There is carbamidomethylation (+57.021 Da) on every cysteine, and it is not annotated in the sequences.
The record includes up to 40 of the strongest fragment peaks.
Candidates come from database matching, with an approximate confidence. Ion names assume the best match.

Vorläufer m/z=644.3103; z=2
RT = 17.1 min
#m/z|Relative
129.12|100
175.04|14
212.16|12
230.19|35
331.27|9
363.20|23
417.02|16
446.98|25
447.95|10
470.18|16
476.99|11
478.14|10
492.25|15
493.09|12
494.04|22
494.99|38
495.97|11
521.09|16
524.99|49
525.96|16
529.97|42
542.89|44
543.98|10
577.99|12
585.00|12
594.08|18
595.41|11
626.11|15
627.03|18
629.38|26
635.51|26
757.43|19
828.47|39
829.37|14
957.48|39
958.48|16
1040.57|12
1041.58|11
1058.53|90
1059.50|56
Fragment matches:
175.04  y(1) +R
363.20  y(3) +GM
492.25  y(4) +E
629.38  y(5) +H
757.43  y(6) +Q
828.47  y(7) +A
957.48  y(8) +E
1058.53  y(9) +T
529.97  y(9)^2
594.08  y(10)^2 +K
230.19  b(2) +TK
331.27  b(3) +T
1040.57  y(9)-H2O
585.00  y(10)-H2O^2
212.16  b(2)-H2O
635.51  precursor-H2O^2
829.37  y(7) isotope
958.48  y(8) isotope
1059.50  y(9) isotope
Shortlist: {"TKTEAQHEGMR": "confident"}
PTMs: none | Calculated monoisotopic mass: 1286.6037 Da | Share of listed intensity explained: 52% | Bond coverage: 9 of 10 | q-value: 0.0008 | From protein: Chaperone protein DNAJ, putative (Tb07.29K4.130, Q57VU5) | Protein positions: 310-320 | Residues the ladder does not order: G9-M10

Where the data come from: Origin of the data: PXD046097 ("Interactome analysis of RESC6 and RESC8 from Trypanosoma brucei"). The sample was prepared from Trypanosoma brucei. Biotin labelling (100 µM, 20 min), mitochondrial isolation, streptavidin bead pulldown, SDS-aided on-bead precipitation and trypsin digestion; nano-LC on a 65 cm CSH C18 column, Orbitrap Fusion Lumos, DDA with HCD and ion trap MS2. Recorded for this sample: strain: procyclic form 29-13; material: mitochondrial extract; extract: streptavidin pulldown of biotinylated proteins; genotype: RESC8-TurboID, RESC14 RNAi. Enzyme: trypsin. Recorded with HCD fragmentation (instrument: Orbitrap Fusion Lumos). Fragments were measured at unit resolution, so match them within 0.5 m/z.